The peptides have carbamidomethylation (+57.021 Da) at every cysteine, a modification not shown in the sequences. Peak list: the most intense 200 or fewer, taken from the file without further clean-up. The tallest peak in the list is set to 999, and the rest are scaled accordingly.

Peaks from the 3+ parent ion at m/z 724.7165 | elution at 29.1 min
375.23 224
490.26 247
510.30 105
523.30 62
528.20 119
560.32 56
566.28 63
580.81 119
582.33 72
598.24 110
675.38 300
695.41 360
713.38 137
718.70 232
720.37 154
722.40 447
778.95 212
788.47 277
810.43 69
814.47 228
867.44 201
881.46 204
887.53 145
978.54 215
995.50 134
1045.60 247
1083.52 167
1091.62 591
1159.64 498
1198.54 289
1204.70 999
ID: QSAEEAIGNLNGTVIGKN(deam)TVR
P(correct): 0.98
PTMs: deamidation on N18 | Monoisotopic mass: 2171.1182 Da | Error: +4.3 ppm | Explained intensity: 48% | Bond coverage: 10 of 20 | Precursor neutral mass: 2171.128 Da
Fragment annotation: 1159.64 -> y11 | 722.40 -> y14(2+) | 675.38 -> y6 | 788.47 -> y7 | 490.26 -> y4 | 1045.60 -> y10 | 718.70 -> precursor-H2O(3+) | 814.47 -> y16(2+) | 375.23 -> y3 | 778.95 -> y15(2+) | 887.53 -> y8 | 995.50 -> b10-H2O | 528.20 -> b5-NH3 | 598.24 -> b6-H2O | 523.30 -> y10(2+)

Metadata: Taxon: Arabidopsis thaliana. In vivo substrate trapping of the chloroplast chaperone CLPC1 in Arabidopsis thaliana. Rosette leaf extracts from plants expressing STREPII-tagged CLPC1 wild type or a Walker B trap mutant were affinity purified and analysed by gel-slice LC-MS/MS to find enriched interactors. Sample conditions: material: rosette leaf, StrepTactin affinity eluate. The proteins had been digested by trypsin. Spectra from Q Exactive.